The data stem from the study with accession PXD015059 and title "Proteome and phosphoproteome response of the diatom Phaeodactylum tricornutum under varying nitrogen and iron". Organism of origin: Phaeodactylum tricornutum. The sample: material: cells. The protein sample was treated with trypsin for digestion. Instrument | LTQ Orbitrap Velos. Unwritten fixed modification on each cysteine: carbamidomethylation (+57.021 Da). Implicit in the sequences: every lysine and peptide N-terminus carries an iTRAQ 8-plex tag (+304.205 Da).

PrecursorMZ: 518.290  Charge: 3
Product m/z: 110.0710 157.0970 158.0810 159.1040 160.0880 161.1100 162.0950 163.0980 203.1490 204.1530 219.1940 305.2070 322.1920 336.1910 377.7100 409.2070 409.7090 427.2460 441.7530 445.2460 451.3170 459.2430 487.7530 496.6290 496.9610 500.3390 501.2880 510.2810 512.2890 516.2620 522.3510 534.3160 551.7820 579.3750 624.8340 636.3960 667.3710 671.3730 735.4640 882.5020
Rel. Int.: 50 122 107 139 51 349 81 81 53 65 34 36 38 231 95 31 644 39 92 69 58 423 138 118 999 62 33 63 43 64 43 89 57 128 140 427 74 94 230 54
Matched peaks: 451.3170 -> y1 +K; 522.3510 -> y2 +A; 579.3750 -> y3 +G; 636.3960 -> y4 +G; 735.4640 -> y5 +V; 882.5020 -> y6 +M[+15.9949]; 441.7530 -> y6++; 510.2810 -> y7++ +H; 534.3160 -> b3 +ASA; 671.3730 -> b4 +H; 336.1910 -> b4++; 409.7090 -> b5++ +M[+15.9949]; 459.2430 -> b6++ +V; 487.7530 -> b7++ +G; 516.2620 -> b8++ +G; 551.7820 -> b9++ +A; 496.9610 -> parent-CH4SO+++; 512.2890 -> parent-H2O+++; 157.0970 -> internal-VG; 110.0710 -> H immonium
Possible peptides:
* ASAHM[+15.9949]VGGAK, strong
Modifications: oxidation on M5 | Monoisotopic mass: 1551.8653 Da | Precursor neutral mass: 1551.848 Da